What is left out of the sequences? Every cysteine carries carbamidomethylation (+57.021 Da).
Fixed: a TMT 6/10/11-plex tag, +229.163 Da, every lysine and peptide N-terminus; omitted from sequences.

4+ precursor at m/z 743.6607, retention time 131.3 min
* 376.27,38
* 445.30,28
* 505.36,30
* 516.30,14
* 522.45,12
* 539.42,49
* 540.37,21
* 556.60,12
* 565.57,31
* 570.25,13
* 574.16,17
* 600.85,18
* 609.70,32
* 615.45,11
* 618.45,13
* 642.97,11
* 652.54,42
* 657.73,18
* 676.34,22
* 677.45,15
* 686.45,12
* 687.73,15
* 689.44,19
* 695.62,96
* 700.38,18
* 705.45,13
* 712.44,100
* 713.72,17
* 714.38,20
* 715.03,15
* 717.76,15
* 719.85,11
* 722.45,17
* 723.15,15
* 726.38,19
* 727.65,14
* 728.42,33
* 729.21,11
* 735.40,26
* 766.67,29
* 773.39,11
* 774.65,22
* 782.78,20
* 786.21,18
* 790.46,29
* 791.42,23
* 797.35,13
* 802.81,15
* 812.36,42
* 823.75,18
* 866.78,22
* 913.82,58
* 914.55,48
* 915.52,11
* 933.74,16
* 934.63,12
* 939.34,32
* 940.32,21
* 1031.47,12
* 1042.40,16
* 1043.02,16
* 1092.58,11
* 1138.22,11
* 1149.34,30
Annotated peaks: 376.27 -> y1 +K, 539.42 -> y2 +Y, 676.34 -> y3 +H, 790.46 -> y4 +N, 657.73 -> b10 2+, 782.78 -> b12 2+ +LH, 913.82 -> b14 2+ +FD, 609.70 -> b14 3+, 1042.40 -> b16 2+ +QE, 728.42 -> b17 3+ +V, 540.37 -> y2 isotope
Proposed sequence: LAERPYIIAGLHFDQEVNHYK (prob. 99%)
Mods: only the fixed ones
Share of listed intensity explained: 23%
Bond coverage: 8 of 20
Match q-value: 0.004
Protein match: Ethanolamine-phosphate cytidylyltransferase (PCYT2, Q99447)
Location: 239-259
Organism: Homo sapiens
Stretches of unproven order: L1-G10, L11-H12, F13-D14, Q15-E16

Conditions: The origin of the sample is Homo sapiens. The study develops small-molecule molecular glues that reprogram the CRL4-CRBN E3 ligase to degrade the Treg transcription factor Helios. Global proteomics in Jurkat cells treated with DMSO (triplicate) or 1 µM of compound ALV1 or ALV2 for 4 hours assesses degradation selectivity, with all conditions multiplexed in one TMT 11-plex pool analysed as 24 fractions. Sample conditions: run type: fraction series; strain: Jurkat; material: cells; health: T-cell acute lymphoblastic leukemia cell line; time: 4 hours; tmt channels: vehicle (DMSO) x3, ALV1 1 µM, ALV2 1 µM; fraction: 4. The peptides come from proteins digested with trypsin. Run on Orbitrap Fusion Lumos, fragmented with CID. Expect fragment mass errors of up to 0.5 m/z.